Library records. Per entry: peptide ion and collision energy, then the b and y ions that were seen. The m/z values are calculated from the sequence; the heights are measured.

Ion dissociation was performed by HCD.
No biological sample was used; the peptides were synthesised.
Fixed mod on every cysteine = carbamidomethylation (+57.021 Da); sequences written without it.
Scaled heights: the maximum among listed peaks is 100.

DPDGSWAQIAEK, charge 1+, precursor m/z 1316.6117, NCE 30
460.277; 25 y4
472.167; 14 b5
588.335; 29 y5
658.247; 17 b6
659.372; 35 y6
729.284; 55 b7
845.452; 13 y7
857.342; 65 b8
970.427; 27 b9
989.505; 34 y9
1041.464; 12 b10
1201.585; 100 y11

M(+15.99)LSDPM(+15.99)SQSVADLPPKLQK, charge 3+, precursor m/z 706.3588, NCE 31
147.113; 10 y1
261.127; 29 b2
275.171; 2 y2
348.159; 9 b3
355.732; 18 y6^2+
388.255; 4 y3
412.274; 3 y7^2+
463.186; 13 b4
560.238; 3 b5
613.403; 13 y5
707.274; 14 b6
710.456; 100 y6
794.306; 3 b7
823.540; 25 y7
827.945; 43 y15^2+
885.459; 5 y16^2+
922.365; 5 b8
928.975; 17 y17^2+
938.567; 14 y8
1009.396; 4 b9
1009.604; 26 y9
1108.672; 5 y10
1195.704; 11 y11

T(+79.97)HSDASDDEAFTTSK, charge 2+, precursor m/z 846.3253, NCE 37
147.113; 45 y1
234.145; 100 y2
319.080; 12 b2
335.193; 83 y3
436.240; 90 y4
583.309; 49 y5
654.346; 31 y6
755.818; 14 y14^2+
773.272; 9 b14^2+
783.388; 25 y7
1013.442; 18 y9
1100.474; 30 y10
1171.511; 26 y11
1286.538; 25 y12
1373.570; 32 y13

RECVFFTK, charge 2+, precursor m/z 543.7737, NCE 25
147.113; 50 y1
248.160; 65 y2
346.663; 5 b5^2+
395.229; 20 y3
420.197; 4 b6^2+
470.721; 23 b7^2+
542.297; 11 y4
545.250; 26 b4
692.318; 59 b5
839.387; 100 b6
940.435; 77 b7

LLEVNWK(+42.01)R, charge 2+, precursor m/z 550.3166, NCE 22
175.119; 7 y1
227.175; 63 b2
323.177; 2 y4^2+
345.224; 14 y2
356.218; 36 b3
437.233; 21 y6^2+
455.286; 15 b4
493.775; 16 y7^2+
531.304; 21 y3
569.329; 7 b5
645.347; 53 y4
744.415; 46 y5
755.409; 2 b6
873.458; 100 y6
925.514; 3 b7
986.542; 7 y7

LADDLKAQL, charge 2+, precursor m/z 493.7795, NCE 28
132.102; 14 y1
185.128; 78 b2
260.160; 3 y2
300.155; 13 b3
331.198; 3 y3
415.182; 16 b4
437.237; 2 y8^2+
459.293; 23 y4
528.266; 5 b5
572.377; 24 y5
656.361; 2 b6
687.404; 20 y6
727.398; 6 b7
802.430; 100 y7
855.457; 12 b8
873.468; 53 y8

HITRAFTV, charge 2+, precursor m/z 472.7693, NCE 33
110.071; 92 immonium H
118.086; 7 y1
219.134; 10 y2
251.150; 25 b2
254.653; 4 b4^2+
290.172; 4 b5^2+
363.706; 11 b6^2+
414.230; 10 b7^2+
508.299; 2 b4
579.336; 3 b5
593.341; 3 y5
694.388; 100 y6
726.405; 8 b6
807.472; 85 y7
827.452; 4 b7

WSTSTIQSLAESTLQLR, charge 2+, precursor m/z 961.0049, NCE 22
175.119; 24 y1
288.203; 29 y2
416.262; 32 y3
529.346; 7 y4
563.246; 7 b5
630.393; 18 y5
676.330; 21 b6
717.425; 46 y6
804.389; 19 b7
824.449; 24 y15^2+
846.468; 48 y7
891.421; 13 b8
917.505; 100 y8
1004.505; 20 b9
1030.589; 34 y9
1075.542; 17 b10
1117.621; 77 y10
1204.584; 16 b11
1245.680; 89 y11
1358.764; 28 y12
1459.812; 19 y13
1505.748; 7 b14
1546.844; 8 y14
1633.807; 9 b15
1746.891; 11 b16